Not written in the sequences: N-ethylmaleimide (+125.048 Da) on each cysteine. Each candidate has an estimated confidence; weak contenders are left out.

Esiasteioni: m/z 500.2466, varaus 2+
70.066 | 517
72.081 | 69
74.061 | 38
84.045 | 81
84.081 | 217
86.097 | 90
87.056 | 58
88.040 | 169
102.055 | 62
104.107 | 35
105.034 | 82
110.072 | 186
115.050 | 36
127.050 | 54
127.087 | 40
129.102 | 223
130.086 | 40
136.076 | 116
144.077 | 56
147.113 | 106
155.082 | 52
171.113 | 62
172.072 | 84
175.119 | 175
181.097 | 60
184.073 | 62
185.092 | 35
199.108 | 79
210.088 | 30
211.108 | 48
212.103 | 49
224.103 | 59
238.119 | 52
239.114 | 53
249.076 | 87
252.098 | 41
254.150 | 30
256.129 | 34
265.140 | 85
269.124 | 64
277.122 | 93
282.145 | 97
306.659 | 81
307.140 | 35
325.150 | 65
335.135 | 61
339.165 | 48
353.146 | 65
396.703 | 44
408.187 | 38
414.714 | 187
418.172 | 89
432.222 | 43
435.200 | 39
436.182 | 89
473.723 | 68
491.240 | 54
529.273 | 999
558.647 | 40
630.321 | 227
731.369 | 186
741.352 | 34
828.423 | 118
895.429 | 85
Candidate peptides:
1. NGPTTPAADR | 99%
Mods: none
Chemical formula: C40H66N14O16
Monoisotopic mass: 998.4781 Da
Error: +0.5 ppm
Backbone bonds with an ion: 6 of 9
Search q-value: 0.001
Neutral mass: 998.479 Da
Cleavage: one end was not made by the enzyme
Residues whose order the peaks leave open: N1-G2, A7-D9
Peak annotations: Imm-P 70.066 | Imm-T 74.061 | a1+ 87.056 | Imm-D 88.040 | int. GP-CO 127.087 | a2+ 144.077 | int. GP 155.082 | int. PT-CO 171.113 | b2+ 172.072 | y1+ 175.119 | int. PT-H2O 181.097 | int. PT 199.108 | int. GPT-H2O 238.119 | b3-NH3+ 252.098 | int. GPT 256.129 | y5++ 265.140 | b3+ 269.124 | y6-H2O++ 306.659 | b4-NH3+ 353.146 | y8++ 414.714 | y4+ 432.222 | prec-H2O++ 491.240 | y5+ 529.273 | y6+ 630.321 | y7+ 731.369 | y8+ 828.423

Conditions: Source organism: Caenorhabditis elegans. Proteolysis: trypsin. Peptides were fragmented with HCD and the spectra were recorded on Q Exactive HF.